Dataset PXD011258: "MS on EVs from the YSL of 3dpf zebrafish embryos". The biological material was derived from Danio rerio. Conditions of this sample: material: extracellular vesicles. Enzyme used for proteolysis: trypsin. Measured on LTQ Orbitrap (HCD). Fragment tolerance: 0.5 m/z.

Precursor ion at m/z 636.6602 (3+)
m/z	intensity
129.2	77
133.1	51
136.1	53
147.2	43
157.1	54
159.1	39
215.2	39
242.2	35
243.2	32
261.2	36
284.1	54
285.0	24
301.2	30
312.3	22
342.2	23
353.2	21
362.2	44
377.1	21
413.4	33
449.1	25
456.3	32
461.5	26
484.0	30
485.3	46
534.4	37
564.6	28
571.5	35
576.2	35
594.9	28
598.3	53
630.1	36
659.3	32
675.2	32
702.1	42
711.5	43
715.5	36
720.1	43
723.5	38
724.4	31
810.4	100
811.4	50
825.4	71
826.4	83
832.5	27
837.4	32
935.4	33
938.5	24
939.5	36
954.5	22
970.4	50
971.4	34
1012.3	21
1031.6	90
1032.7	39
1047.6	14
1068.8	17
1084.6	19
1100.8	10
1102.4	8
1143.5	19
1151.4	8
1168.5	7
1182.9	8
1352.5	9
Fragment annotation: 147.2 -> y1 +K; 261.2 -> y2 +N; 362.2 -> y3 +T; 576.2 -> y5 +DV; 723.5 -> y6 +F; 810.4 -> y7 +S; 970.4 -> y8 +C(+57.02); 485.3 -> b4; 598.3 -> b5 +I; 711.5 -> b6 +L; 825.4 -> b7 +N; 413.4 -> b7(2+); 938.5 -> b8 +L; 129.2 -> y1-18; 1168.5 -> b10-17; 157.1 -> a2; 136.1 -> immonium Y; 811.4 -> y7 M+1; 971.4 -> y8 M+1
Peptide call: AIYHILNLC(+57.02)SFDVTNK
Conf.: very high
Modified residues: carbamidomethylation on C9 | Elemental formula: C86H134N22O25S | Calculated mass: 1906.9611 Da | Mass error: -1.2 ppm | Matched intensity: 39% | Bonds covered: 11 of 15 | Neutral mass: 1906.959 Da